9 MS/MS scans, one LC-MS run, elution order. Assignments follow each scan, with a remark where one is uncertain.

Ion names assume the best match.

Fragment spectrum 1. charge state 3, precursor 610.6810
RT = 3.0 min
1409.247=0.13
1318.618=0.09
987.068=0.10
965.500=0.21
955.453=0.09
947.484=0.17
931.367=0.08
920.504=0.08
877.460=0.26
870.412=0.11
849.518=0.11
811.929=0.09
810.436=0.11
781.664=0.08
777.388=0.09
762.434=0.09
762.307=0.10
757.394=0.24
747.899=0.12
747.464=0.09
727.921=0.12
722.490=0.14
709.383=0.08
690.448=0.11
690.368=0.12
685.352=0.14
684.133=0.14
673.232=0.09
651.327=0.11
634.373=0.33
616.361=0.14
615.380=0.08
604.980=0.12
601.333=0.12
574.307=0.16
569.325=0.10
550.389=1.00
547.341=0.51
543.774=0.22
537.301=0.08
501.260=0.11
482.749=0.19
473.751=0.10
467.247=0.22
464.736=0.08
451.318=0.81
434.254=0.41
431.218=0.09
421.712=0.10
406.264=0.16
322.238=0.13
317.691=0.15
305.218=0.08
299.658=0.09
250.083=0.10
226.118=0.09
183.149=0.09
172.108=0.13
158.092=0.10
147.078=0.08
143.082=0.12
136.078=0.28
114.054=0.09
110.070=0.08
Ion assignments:
550.39  y2
451.32  y1
547.34  b2
434.25  b1
634.37  b3
877.46  b5
406.26  a1
616.36  b3-H2O
762.43  b4
Ranking:
* [TMTpro]-ELSQDSTGRVK[TMTpro] selected as M+2: 0.75
* [TMTpro]-ELSQ[Deamidated]DSTGRVK[TMTpro] selected as M+1: 0.10
The 1 Da shift has two readings: isotope or deamidation.

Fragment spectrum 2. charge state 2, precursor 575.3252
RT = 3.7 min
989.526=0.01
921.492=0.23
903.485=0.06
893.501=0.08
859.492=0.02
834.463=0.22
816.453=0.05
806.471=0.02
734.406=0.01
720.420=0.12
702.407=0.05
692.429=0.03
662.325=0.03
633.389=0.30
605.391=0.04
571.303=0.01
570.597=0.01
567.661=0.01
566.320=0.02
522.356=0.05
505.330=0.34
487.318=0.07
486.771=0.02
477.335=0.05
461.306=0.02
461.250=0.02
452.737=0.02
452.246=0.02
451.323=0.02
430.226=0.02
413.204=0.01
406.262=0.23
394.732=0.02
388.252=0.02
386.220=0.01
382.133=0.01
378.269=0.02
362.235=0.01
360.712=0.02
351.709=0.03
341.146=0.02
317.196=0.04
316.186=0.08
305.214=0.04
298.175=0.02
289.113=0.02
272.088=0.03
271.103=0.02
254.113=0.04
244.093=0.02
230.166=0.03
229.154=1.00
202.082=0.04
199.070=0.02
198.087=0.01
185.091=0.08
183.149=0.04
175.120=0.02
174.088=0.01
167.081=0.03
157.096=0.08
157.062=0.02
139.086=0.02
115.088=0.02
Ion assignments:
229.15  y2
505.33  b2
633.39  b3
921.49  b6
406.26  b1
834.46  b5
720.42  b4
185.09  internal-SP
893.50  a6
157.10  internal-SP-CO
316.19  y3
487.32  b2-H2O
903.49  b6-H2O
477.34  a2
702.41  b4-H2O
816.45  b5-H2O
605.39  a3
202.08  internal-SN
305.21  tag ion
167.08  internal-SP-H2O
692.43  a4
378.27  a1
298.18  y3-H2O
806.47  a5
271.10  internal-SNS-H2O
289.11  internal-SNS
566.32  parent-H2O²⁺
430.23  y4
413.20  y4-NH3
174.09  internal-SN-CO
Ranking:
* [TMTpro]-TVQSNSPI: 0.99
Calculated mass: 1148.6362 Da

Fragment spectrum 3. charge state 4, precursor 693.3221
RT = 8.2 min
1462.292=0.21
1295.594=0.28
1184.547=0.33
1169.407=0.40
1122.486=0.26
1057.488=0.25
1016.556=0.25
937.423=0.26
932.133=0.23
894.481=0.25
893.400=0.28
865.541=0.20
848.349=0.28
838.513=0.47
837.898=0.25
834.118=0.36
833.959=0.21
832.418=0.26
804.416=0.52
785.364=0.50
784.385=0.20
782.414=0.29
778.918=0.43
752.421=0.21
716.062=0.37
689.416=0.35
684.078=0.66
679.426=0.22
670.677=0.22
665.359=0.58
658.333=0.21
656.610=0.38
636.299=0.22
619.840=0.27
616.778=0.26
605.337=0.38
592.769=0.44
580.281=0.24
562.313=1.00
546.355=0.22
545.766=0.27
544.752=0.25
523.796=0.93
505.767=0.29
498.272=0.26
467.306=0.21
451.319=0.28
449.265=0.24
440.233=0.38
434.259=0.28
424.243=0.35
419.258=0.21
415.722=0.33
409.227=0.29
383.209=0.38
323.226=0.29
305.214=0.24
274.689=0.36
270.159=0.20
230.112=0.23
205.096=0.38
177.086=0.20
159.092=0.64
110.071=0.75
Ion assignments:
110.07  imm. H
159.09  imm. W
785.36  y12²⁺
1184.55  y9
782.41  b4
893.40  y14²⁺
305.21  tag ion
Ranking:
* [TMTpro]-SFGWDSSEAWQQHDVQELC[Carbamidomethyl]R selected as M+1: 0.60
* anything else: 0.40

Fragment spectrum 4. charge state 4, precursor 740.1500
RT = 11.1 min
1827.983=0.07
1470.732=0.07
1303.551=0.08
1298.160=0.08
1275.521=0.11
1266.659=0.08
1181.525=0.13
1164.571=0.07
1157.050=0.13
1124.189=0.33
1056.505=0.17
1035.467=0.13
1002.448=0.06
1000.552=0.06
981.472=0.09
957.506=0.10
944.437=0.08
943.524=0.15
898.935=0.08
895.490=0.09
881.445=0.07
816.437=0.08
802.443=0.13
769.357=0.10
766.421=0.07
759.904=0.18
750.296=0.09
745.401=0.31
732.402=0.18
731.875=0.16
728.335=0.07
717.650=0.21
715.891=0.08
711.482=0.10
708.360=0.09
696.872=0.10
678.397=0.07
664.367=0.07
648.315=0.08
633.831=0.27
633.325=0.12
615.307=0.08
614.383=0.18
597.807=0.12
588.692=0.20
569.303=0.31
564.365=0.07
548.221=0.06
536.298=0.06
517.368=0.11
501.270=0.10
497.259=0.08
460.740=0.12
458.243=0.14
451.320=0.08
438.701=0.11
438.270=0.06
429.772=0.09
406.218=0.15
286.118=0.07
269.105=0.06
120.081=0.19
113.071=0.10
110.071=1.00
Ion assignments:
110.07  imm. H
569.30  b6²⁺
633.83  b8²⁺ isotope
614.38  y2
759.90  b11²⁺
633.33  b8²⁺
597.81  b7²⁺
517.37  b2
451.32  y1
816.44  b12²⁺
1000.55  b5
Ranking:
* [TMTpro]-LVHWC[Carbamidomethyl]HGAPGVIHMLMQAYK[TMTpro] selected as M+1: 0.90
Calculated mass: 2955.5683 Da

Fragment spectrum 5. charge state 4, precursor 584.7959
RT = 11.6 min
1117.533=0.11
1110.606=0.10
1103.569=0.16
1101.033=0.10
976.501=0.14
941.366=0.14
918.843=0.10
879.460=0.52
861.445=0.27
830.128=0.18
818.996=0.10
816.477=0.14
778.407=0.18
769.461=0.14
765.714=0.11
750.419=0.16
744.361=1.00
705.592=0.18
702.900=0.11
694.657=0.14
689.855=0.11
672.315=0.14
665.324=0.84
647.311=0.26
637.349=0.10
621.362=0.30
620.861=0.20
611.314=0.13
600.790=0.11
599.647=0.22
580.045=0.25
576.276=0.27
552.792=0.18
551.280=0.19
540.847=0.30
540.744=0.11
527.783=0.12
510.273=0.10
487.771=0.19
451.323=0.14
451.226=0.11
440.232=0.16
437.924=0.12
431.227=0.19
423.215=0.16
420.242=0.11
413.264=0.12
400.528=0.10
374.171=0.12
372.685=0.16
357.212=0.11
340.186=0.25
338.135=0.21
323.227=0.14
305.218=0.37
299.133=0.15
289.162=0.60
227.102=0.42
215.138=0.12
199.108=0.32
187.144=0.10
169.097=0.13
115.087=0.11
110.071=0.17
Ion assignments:
744.36  y7
665.32  b3
289.16  y2
879.46  b5
861.45  b5-H2O
576.28  y5
647.31  y6
340.19  internal-LEP
580.05  parent-H2O⁴⁺
551.28  b2
778.41  b4
1103.57  b7-H2O
372.69  y7²⁺
750.42  a4
672.32  y12²⁺
420.24  b1
1117.53  y10
Ranking:
* [TMTpro]-DMNLTLEPEIMPAATDNR selected as M+1: 0.99
Calculated mass: 2334.1520 Da

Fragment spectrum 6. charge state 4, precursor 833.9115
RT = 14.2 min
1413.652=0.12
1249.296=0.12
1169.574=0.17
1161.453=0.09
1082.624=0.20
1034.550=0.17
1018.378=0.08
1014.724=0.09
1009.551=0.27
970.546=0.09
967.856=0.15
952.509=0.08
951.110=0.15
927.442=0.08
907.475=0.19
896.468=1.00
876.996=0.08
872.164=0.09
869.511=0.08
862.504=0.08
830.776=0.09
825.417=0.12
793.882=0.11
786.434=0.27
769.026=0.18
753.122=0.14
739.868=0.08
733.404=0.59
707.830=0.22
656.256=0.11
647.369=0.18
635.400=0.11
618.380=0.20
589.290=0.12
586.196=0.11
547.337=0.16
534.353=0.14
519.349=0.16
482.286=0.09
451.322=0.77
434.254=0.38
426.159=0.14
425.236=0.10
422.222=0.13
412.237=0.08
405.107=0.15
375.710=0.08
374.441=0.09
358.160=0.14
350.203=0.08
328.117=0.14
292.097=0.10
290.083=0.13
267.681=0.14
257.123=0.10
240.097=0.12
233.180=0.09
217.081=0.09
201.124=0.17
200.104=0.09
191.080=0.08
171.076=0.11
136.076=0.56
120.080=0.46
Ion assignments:
896.47  b5
451.32  y1
733.40  b4
136.08  imm. Y
120.08  imm. F
434.25  b1
1009.55  b6
786.43  y4
618.38  b3
1034.55  y6
201.12  internal-LS
1169.57  b7
547.34  b2
519.35  a2
405.11  internal-C[Carbamidomethyl]ED
534.35  y2-CH4SO
358.16  internal-LED
290.08  internal-C[Carbamidomethyl]E
1413.65  b9
635.40  y3-CH4SO
257.12  internal-QQ
970.55  y6-CH4SO
200.10  internal-AQ
217.08  internal-DT
739.87  y10²⁺
350.20  y3²⁺
Ranking:
* [TMTpro]-ELADYLC[Carbamidomethyl]EDAQQLSLEDTFSTM[Oxidation]K[TMTpro] selected as M+1: 0.99
Calculated mass: 3330.6133 Da

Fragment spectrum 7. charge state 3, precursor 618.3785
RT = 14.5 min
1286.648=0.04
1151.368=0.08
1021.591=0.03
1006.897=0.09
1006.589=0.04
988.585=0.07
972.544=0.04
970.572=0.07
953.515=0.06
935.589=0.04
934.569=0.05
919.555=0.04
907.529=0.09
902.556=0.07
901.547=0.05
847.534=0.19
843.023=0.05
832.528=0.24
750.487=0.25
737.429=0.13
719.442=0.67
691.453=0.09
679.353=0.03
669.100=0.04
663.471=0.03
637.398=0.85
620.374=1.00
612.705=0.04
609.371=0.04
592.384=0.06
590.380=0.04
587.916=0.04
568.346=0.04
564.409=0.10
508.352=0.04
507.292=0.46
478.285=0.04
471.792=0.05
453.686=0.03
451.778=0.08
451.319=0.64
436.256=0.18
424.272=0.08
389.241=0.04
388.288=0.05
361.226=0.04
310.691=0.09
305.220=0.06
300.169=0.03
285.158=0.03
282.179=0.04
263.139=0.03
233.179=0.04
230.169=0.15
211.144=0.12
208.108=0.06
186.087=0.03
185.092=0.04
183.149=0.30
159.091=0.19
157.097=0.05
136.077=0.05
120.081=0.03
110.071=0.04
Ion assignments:
620.37  b3
637.40  y2
719.44  b4
451.32  y1
507.29  b2
183.15  internal-PL-CO
750.49  y3
832.53  b5
847.53  y4
159.09  imm. W
436.26  b1
211.14  internal-PL
310.69  y2-NH3²⁺
424.27  y4²⁺
988.59  b7-H2O
592.38  a3
934.57  y5
157.10  internal-SP-CO
901.55  b6-H2O
1006.59  b7
185.09  internal-SP
919.56  b6
612.71  parent-NH3³⁺
300.17  internal-LW
1021.59  y6
Ranking:
* [TMTpro]-MALVLSSPLWK[TMTpro]: 0.99
Calculated mass: 1852.1142 Da

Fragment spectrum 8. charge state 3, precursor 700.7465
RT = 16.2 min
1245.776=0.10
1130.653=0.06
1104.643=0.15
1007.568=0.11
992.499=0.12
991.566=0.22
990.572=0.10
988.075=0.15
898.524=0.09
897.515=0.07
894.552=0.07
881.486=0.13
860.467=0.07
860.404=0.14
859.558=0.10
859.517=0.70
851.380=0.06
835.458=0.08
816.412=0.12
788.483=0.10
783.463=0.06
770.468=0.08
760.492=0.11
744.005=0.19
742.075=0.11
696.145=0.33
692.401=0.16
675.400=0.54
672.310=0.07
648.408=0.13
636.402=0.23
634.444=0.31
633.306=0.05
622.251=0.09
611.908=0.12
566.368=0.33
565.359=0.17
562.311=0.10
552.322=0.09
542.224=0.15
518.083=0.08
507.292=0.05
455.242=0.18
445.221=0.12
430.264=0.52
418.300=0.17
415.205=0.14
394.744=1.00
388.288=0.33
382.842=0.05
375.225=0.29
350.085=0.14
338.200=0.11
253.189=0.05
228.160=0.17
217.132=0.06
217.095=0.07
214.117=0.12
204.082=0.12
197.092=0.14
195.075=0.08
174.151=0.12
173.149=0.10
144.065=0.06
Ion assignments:
859.52  b5
675.40  b3
566.37  y2 isotope
636.40  y3
991.57  b6 isotope
565.36  y2
760.49  a4
562.31  b2
788.48  b4
990.57  b6
898.52  y5 isotope
770.47  b4-H2O
897.52  y5
783.46  y4
Ranking:
* [TMTpro]-QELLAMLVNFANK[TMTpro] selected as M+1: 0.99
Calculated mass: 2098.2106 Da

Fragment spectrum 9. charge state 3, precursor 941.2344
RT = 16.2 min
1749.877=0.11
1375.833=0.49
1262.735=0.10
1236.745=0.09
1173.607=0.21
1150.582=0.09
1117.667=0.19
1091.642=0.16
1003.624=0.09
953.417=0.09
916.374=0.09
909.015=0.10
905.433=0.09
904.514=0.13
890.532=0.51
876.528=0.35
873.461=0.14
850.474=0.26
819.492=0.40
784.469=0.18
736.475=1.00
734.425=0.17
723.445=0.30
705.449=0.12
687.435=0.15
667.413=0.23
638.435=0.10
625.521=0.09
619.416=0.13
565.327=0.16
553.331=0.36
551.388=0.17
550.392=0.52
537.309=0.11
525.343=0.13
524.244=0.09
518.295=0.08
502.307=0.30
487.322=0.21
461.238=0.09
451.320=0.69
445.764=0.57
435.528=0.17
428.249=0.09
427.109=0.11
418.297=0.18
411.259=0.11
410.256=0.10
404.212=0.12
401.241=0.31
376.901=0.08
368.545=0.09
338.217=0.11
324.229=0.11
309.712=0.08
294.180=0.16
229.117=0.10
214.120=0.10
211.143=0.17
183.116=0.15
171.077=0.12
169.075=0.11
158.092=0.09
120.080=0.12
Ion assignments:
736.48  y3
451.32  y1
550.39  y2
890.53  b6
1375.83  b11
819.49  b5
723.45  y9²⁺
487.32  b2-H2O
1117.67  y6-NH3
418.30  b1
687.44  b4-H2O
705.45  b4
324.23  internal-LPL
1262.74  b10
1003.62  b7
Ranking:
* [TMTpro]-LSLSNAISTALPLTQ[Deamidated]LRWVK[TMTpro] selected as M+1: 0.90
Calculated mass: 2819.6770 Da

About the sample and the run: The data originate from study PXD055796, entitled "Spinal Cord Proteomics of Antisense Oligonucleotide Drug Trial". Origin (species): Homo sapiens. Sample details: run type: fraction series; material: spinal cord tissue; extract: high-pH reversed-phase peptide fraction; fraction: 62. Enzyme used for proteolysis: trypsin. Spectra were acquired by HCD fragmentation; the instrument was Orbitrap Astral.